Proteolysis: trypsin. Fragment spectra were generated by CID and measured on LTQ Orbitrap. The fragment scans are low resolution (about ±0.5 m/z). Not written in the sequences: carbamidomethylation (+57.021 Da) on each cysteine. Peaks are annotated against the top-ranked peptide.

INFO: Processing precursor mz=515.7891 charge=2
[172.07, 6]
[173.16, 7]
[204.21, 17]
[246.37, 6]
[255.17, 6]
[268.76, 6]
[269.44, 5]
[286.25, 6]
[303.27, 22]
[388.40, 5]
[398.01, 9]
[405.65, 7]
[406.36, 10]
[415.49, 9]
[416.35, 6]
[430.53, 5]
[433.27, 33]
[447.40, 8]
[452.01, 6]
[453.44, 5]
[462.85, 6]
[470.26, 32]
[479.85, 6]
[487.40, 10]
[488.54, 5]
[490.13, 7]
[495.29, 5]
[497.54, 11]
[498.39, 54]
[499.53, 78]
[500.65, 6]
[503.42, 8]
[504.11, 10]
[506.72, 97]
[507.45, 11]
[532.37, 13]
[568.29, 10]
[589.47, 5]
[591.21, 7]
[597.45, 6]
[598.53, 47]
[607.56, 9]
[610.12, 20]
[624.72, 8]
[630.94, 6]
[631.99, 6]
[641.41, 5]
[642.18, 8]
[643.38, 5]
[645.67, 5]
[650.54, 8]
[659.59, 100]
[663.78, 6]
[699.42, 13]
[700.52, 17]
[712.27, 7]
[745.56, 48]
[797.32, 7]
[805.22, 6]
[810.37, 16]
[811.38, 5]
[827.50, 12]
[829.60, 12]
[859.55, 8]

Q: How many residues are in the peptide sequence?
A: Residues: 10.

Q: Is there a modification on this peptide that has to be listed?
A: None to report.

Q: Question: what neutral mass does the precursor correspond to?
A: 1029.564 Da; that is (m/z − 1.00728) times 2.

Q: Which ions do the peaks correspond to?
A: 204.21 (y2), 303.27 (y3), 499.53 (y5), 598.53 (y6), 745.56 (y7), 859.55 (y8), 172.07 (b2), 433.27 (b4), 532.37 (b5), 827.50 (b8), 506.72 (parent-18^2+), 500.65 (y5 iso1)

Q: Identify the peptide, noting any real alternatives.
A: NGNFVPVVGK
Match confidence: very high, 99%

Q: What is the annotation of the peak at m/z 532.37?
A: Assignment for m/z 532.37: b5, i.e. the first 5 residues (NGNFV), charge 1+.

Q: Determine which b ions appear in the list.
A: b2, b4, b5 and b8.

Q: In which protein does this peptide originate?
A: ABC transporter substrate-binding protein (ELI19_14445, A0ABD7PTY6, Rhizobium leguminosarum), residues 218 to 227 (other genes whose proteins hold it: 5).

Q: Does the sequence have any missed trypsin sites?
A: Zero.